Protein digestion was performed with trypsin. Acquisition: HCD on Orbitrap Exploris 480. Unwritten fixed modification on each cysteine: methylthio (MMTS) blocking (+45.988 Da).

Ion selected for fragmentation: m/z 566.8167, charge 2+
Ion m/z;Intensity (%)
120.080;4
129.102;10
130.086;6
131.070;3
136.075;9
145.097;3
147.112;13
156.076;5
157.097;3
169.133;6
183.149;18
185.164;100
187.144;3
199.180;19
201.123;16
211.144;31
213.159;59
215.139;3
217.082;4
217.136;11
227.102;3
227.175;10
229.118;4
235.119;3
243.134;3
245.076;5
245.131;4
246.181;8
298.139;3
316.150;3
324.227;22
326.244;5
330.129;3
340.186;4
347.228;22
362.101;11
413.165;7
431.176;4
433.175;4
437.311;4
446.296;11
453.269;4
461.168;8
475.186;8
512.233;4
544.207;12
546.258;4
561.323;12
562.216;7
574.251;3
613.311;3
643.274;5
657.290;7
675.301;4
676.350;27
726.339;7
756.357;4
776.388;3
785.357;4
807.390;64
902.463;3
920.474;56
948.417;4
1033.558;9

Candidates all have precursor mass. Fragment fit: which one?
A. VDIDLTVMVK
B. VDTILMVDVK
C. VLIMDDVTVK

C, which is VLIMDDVTVK. Number of matched b and y ions: 3 for A, 4 for B and 11 for C.

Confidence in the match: 0.99
Identified fragments: {"185.164": "a2", "807.390": "y7", "213.159": "b2", "920.474": "y8", "676.350": "y6", "347.228": "y3", "199.180": "internal LI-CO", "201.123": "internal VT", "147.112": "y1", "561.323": "y5", "446.296": "y4", "217.136": "internal IM-CO", "362.101": "internal MDD", "129.102": "y1-H2O", "227.175": "internal LI", "1033.558": "y9", "246.181": "y2", "461.168": "internal MDDV", "475.186": "internal IMDD", "130.086": "y1-NH3", "326.244": "b3", "431.176": "internal DDVT", "245.131": "internal IM", "298.139": "internal DVT-H2O", "316.150": "internal DVT", "902.463": "y8-H2O", "330.129": "internal DDV"}